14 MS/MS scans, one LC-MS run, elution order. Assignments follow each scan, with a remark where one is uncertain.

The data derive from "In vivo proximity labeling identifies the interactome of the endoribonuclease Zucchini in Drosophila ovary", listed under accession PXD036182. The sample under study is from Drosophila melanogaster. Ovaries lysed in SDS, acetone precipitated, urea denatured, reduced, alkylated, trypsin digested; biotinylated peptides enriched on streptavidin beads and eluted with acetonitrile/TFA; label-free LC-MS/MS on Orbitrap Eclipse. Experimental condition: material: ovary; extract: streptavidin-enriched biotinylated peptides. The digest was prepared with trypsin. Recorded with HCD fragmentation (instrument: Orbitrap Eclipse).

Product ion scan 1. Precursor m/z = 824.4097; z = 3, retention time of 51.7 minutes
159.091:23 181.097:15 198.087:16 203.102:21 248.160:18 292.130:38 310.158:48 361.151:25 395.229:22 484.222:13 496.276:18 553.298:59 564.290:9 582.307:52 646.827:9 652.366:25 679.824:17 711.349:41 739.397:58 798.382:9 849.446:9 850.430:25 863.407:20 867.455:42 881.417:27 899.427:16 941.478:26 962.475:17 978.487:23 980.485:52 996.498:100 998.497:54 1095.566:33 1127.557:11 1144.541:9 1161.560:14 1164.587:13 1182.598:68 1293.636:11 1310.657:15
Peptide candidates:
1) NLK(+226.08)ESTVYQSVEQSVGTFTK, 90%
Elemental formula: C108H171N27O37S | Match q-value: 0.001
Peak identities:
- y9, 996.498
- y11, 1182.598
- y5, 553.298
- y7, 739.397
- b7, 998.497
- b7-H2O, 980.485
- b3, 582.307
- y8, 867.455
- b4, 711.349
- YQ internal, 292.130
- y10, 1095.566
- b6-H2O, 881.417
- y6, 652.366
- y8-NH3, 850.430
- y9-H2O, 978.487
- y3, 395.229
- y4, 496.276
- y2, 248.160
- b10-H2O++, 679.824
- b6, 899.427
- y12, 1310.657
- b8, 1161.560
- K(+226.08)E internal, 484.222
- y11-H2O, 1164.587
- y12-NH3, 1293.636
- y12-H2O++, 646.827
- y8-H2O, 849.446
- b3-H2O, 564.290
- b8-NH3, 1144.541
- b5, 798.382

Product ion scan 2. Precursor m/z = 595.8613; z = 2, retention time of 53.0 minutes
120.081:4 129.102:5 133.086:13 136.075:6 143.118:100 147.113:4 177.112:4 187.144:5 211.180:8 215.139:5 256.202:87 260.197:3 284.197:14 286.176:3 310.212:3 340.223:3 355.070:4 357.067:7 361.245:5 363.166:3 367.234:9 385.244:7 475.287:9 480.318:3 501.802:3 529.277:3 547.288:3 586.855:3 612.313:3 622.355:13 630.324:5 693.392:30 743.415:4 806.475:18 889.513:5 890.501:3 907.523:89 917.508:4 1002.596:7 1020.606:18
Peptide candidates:
1) (+57.02)-LLTIAFNTLK, 70%
Peak identities:
- a1, 143.118
- y8, 907.523
- a2, 256.202
- y6, 693.392
- y7, 806.475
- y9, 1020.606
- b2, 284.197
- y5, 622.355
- b3-H2O, 367.234
- y4, 475.287
- b3, 385.244
- y9-H2O, 1002.596
- y3, 361.245
- LT-CO internal, 187.144
- y1-H2O, 129.102
- y8-H2O, 889.513
- LT internal, 215.139
- y1, 147.113
- Imm-F, 120.081
- TIA internal, 286.176
- y8-NH3, 890.501
- prec-H2O++, 586.855
- y9-H2O++, 501.802
- y2, 260.197
- b4-H2O, 480.318
- FNT internal, 363.166

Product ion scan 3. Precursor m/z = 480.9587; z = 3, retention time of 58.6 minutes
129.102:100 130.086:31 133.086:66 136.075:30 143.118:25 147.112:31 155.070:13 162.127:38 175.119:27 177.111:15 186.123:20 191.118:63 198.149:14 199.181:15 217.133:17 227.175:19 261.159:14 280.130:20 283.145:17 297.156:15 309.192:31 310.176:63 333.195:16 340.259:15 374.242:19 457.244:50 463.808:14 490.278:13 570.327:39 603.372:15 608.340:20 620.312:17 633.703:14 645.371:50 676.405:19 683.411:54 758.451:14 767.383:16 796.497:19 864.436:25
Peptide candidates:
1) (+57.02)-AFQKIILLFYK, 55%
2) AFQK(+57.02)IILLFYK, 15%
Localization is not certain.
Peak identities, assuming the first:
- y1-H2O, 129.102
- y2, 310.176
- y5, 683.411
- b5, 645.371
- y3, 457.244
- y4, 570.327
- y1-NH3, 130.086
- y1, 147.112
- Imm-Y, 136.075
- LLF internal, 374.242
- y6, 796.497
- IIL internal, 340.259
- b6, 758.451

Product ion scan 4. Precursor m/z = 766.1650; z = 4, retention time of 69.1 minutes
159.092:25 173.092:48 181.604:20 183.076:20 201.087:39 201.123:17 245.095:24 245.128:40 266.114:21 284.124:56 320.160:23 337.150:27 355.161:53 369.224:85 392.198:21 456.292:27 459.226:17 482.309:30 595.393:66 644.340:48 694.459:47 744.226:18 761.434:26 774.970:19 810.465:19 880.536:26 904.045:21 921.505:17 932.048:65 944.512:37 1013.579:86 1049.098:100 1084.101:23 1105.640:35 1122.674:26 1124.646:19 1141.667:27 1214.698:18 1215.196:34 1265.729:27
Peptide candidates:
1) EATAC(+57.02)TFALAYGSAVK(+57.02)QINKWVLLPPR, 65%
Peak identities:
- y18++, 1049.098
- y17++, 1013.579
- y3, 369.224
- y5, 595.393
- y16++, 932.048
- b3-H2O, 284.124
- b4-H2O, 355.161
- a2, 173.092
- y6, 694.459
- b2, 201.087
- y19++, 1105.640
- y21++ iso1, 1215.196
- y4, 482.309
- y7, 880.536
- y9, 1122.674
- Imm-W, 159.092
- TFA internal, 320.160
- b2-H2O, 183.076
- y12++, 774.970
- y21++, 1214.698

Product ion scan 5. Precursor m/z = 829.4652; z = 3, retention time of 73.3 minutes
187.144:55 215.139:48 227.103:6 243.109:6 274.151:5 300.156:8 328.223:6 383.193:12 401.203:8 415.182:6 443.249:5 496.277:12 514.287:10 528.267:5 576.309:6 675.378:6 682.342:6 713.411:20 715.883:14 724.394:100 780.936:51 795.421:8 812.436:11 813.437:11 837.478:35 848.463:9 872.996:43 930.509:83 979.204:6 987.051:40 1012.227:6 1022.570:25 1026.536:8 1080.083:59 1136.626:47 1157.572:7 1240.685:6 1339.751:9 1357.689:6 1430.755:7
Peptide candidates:
1) TLIDALDAILPPARPTDK(+226.08)ALR, 85%
Elemental formula: C111H188N30O32S | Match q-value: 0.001 | Source protein: Elongation factor 1-alpha 1 (eEF1alpha1, P08736)
Peak identities:
- y11++, 724.394
- y15++, 930.509
- y18++, 1080.083
- a2, 187.144
- y12++, 780.936
- b2, 215.139
- y19++, 1136.626
- y14++, 872.996
- y16++, 987.051
- y13++, 837.478
- y17++, 1022.570
- y4, 713.411
- y11-NH3++, 715.883
- b5-H2O, 496.277
- b8, 813.437
- b5, 514.287
- IDA internal, 300.156
- y7, 1026.536
- b8-H2O, 795.421
- y11-NH3, 1430.755
- b3, 328.223
- DALD internal, 415.182
- b4, 443.249

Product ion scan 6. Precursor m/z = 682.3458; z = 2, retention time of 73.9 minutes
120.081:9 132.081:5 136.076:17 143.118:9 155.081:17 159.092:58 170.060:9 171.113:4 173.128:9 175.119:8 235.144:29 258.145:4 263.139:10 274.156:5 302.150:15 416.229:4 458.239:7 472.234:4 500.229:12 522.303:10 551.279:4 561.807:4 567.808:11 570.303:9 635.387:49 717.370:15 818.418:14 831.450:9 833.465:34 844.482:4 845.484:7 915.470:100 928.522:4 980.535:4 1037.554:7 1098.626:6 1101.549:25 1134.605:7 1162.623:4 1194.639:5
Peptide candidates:
1) YVWPTFFTFR, 99%
Elemental formula: C71H90N14O14 | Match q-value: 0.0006 | Source protein: Membrane-bound acylglycerophosphatidylinositol O-acyltransferase frj (frj, Q9VMD5) | Specificity: one end was not made by the enzyme
Peak identities:
- y7, 915.470
- Imm-W, 159.092
- a2, 235.144
- y8, 1101.549
- Imm-Y, 136.076
- y5, 717.370
- y6, 818.418
- b2, 263.139
- y4, 570.303
- Imm-F, 120.081
- y1, 175.119
- y7++, 458.239
- y8++, 551.279

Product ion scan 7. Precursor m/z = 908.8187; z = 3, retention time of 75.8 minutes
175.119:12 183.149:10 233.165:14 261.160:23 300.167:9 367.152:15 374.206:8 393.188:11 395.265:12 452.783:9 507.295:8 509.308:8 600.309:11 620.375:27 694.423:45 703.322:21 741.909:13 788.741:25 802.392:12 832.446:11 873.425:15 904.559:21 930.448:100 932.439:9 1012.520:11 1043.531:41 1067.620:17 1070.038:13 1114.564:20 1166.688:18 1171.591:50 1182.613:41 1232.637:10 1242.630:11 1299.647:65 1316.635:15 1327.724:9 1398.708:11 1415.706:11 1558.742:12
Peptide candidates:
1) (+57.02)-KNPALIPLYVC(+57.02)VGAGAIGAVYYMAR, 70%
Peak identities:
- y8, 930.448
- y13, 1299.647
- y11, 1171.591
- b6, 694.423
- y9, 1043.531
- b8, 904.559
- y5, 703.322
- y10, 1114.564
- b10, 1166.688
- b9, 1067.620
- y7, 873.425
- b13++, 741.909
- y15, 1558.742
- PALI internal, 395.265
- y6, 802.392
- y1, 175.119
- y12, 1242.630
- y14, 1398.708
- b16-H2O++, 832.446
- y6-NH3++, 393.188
- b2, 300.167
- b8++, 452.783
- PLY internal, 374.206

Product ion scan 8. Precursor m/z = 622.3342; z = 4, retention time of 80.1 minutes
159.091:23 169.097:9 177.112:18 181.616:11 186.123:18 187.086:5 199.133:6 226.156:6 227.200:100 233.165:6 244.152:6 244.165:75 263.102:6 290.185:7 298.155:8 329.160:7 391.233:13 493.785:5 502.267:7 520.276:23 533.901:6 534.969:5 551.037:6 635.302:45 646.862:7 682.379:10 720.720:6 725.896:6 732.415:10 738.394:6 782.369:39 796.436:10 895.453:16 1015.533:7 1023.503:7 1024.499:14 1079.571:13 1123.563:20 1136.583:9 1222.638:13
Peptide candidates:
1) AAWK(+57.02)AQYFIKVVELFDEFPK, 40%
2) (+57.02)-AAWKAQYFIKVVELFDEFPK, 15%
Localization is not certain.
Peak identities, assuming the first:
- y2, 244.165
- y5, 635.302
- y6, 782.369
- Imm-W, 159.091
- y4, 520.276
- y9, 1123.563
- y7, 895.453
- y8, 1024.499
- y3, 391.233
- y10, 1222.638
- y17++, 1079.571
- b13++, 796.436
- b11++, 682.379
- y12++, 732.415
- b9, 1136.583
- y4-H2O, 502.267
- b8, 1023.503
- b3, 329.160
- y2-H2O, 226.156
- FD internal, 263.102

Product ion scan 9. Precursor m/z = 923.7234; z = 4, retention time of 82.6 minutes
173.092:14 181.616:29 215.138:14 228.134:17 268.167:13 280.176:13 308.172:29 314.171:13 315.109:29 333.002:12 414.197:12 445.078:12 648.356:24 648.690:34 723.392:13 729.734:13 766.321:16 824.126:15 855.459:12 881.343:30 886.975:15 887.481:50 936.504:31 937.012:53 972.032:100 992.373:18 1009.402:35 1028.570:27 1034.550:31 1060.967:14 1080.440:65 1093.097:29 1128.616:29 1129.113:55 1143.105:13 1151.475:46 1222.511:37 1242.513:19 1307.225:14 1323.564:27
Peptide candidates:
1) LH(+57.02)PQIIVSGWRQATQVALEALTAAAQDNSSSDEK, 30%
Peak identities:
- b17++, 972.032
- y10, 1080.440
- b20++ iso1, 1129.113
- b16++ iso1, 937.012
- y11, 1151.475
- y12, 1222.511
- y9, 1009.402
- b17+++ iso1, 648.690
- b16++, 936.504
- y8, 881.343
- b19++, 1093.097
- b20++, 1128.616
- b2, 308.172
- b18++, 1028.570
- y13, 1323.564
- b17+++, 648.356
- y9-NH3, 992.373
- QV internal, 228.134
- y7, 766.321
- b22+++, 824.126
- b15++, 886.975
- LT internal, 215.138
- AT internal, 173.092
- a2, 280.176
- ALE internal, 314.171

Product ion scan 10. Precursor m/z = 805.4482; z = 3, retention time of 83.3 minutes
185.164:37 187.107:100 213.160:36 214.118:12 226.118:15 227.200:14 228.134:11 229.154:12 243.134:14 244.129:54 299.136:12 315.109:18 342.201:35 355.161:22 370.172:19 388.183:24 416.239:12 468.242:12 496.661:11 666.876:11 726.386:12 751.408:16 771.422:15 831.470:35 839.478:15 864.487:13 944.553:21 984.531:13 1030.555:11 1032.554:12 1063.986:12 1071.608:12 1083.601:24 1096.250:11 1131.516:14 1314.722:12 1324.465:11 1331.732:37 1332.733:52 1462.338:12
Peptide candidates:
1) LVELTNTVNVPQEIIHLIGSGPA, 90%
Elemental formula: C108H180N28O34 | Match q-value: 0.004 | Specificity: one end was not made by the enzyme
Peak identities:
- y2, 187.107
- y3, 244.129
- y13 iso1, 1332.733
- y13, 1331.732
- a2, 185.164
- b2, 213.160
- b3, 342.201
- b10, 1083.601
- y5, 388.183
- PQE internal, 355.161
- y5-H2O, 370.172
- y8, 751.408
- b7, 771.422
- y3-H2O, 226.118
- EL internal, 243.134
- b9, 984.531
- y9, 864.487
- PQEI internal, 468.242
- GSGP internal, 299.136
- VN internal, 214.118

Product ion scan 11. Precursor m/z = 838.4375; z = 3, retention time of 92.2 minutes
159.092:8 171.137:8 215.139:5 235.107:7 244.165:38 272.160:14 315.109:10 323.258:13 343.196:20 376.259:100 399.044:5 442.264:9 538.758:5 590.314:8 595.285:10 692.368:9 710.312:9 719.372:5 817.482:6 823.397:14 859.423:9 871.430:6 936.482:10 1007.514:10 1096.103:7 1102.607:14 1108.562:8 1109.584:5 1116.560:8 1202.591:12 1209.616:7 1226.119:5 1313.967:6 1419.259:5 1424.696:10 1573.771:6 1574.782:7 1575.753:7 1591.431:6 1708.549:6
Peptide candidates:
1) (+57.02)-TIAVNYTGLVNTTTAILDFWDK, 70%
Peak identities:
- a2, 244.165
- b3, 343.196
- b2, 272.160
- y6, 823.397
- y4, 595.285
- y12, 1424.696
- y7, 936.482
- y8, 1007.514
- b4, 442.264
- y5, 710.312
- b8-H2O, 859.423
- y9, 1108.562
- Imm-W, 159.092
- y10, 1209.616
- b6, 719.372

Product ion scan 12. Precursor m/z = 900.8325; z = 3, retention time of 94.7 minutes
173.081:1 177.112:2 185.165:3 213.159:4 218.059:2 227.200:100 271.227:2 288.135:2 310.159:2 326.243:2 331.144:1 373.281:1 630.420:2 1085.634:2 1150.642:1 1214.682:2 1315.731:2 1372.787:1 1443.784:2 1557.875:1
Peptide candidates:
1) IVIFSC(+57.02)PVDIIQTETK(+226.08)GTVLIK, 40%
Peak identities:
- b2, 213.159
- a2, 185.165
- y6, 630.420
- y10, 1315.731
- y9, 1214.682
- y11, 1443.784
- y8, 1085.634
- b3, 326.243
- y3, 373.281

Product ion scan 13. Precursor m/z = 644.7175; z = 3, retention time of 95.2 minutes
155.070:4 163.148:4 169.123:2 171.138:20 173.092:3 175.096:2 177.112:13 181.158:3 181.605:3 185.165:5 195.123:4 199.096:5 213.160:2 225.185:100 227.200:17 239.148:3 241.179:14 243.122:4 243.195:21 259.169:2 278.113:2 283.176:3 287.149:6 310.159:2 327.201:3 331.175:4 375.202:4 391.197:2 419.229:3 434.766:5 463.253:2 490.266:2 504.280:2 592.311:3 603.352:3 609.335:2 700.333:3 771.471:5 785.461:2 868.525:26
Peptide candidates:
1) VIYNILSFLPGNLNLLK with an M+1 precursor, 85%
Elemental formula: C93H151N21O23 | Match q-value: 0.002 | Source protein: Tyrosine-protein phosphatase 99A (Ptp99A, P35832)
Peak identities:
- y8, 868.525
- y8++, 434.766
- y7, 771.471
- a2, 185.165
- b5, 603.352
- b4, 490.266
- b7-H2O, 785.461
- b2, 213.160

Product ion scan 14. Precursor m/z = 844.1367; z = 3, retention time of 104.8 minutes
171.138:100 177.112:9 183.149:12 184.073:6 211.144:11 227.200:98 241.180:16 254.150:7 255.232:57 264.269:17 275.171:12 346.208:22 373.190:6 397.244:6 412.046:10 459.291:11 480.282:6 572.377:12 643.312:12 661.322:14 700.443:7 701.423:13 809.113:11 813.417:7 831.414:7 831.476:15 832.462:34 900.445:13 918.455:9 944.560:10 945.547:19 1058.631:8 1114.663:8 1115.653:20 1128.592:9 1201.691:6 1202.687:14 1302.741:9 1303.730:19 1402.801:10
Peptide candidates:
1) GTLM(+15.99)ELGISPIVTSGLIMQ(+0.98)LLAGAK, 98%
Elemental formula: C112H196N26O35S2 | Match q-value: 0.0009
Peak identities:
- y8, 832.462
- y4, 346.208
- y11, 1115.653
- y13, 1303.730
- y9, 945.547
- b6, 661.322
- y12, 1202.687
- y7, 701.423
- b9-H2O, 900.445
- y3, 275.171
- y6, 572.377
- b6-H2O, 643.312
- y5, 459.291
- y14, 1402.801
- b9, 918.455
- b11, 1128.592
- y10, 1058.631
- b3-H2O, 254.150
- b8, 831.414
- b8-H2O, 813.417
- SPIV internal, 397.244